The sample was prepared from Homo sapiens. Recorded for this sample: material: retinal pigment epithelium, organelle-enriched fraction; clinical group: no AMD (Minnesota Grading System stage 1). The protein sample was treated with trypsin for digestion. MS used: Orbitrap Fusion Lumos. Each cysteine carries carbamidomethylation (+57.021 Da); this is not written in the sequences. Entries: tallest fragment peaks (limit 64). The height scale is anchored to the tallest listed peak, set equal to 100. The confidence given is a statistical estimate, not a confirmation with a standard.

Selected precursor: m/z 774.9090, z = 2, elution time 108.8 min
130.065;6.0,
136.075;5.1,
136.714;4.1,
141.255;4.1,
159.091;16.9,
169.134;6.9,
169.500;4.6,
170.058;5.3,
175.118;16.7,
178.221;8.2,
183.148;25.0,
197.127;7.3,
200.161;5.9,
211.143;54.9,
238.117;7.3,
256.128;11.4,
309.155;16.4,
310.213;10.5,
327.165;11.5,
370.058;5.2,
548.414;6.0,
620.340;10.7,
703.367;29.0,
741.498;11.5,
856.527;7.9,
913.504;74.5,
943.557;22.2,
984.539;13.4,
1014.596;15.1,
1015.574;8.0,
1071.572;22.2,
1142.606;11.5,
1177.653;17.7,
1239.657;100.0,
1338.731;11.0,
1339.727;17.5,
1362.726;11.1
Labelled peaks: 175.118 = y1 +R, 741.498 = y6, 856.527 = y7 +D, 943.557 = y8 +S, 1014.596 = y9 +A, 1177.653 = y10 +Y, 1362.726 = y12 +GQ, 136.075 = imm(Y), 159.091 = imm(W)
Best match: WGQYASDVQLILR 99%
PTMs: none; Molecular formula: C71H109N19O20; Monoisotopic mass: 1547.8096 Da; Precursor error: -4.0 ppm; Share of listed intensity explained: 20%; Backbone bonds with an ion: 7 of 12; Species: Homo sapiens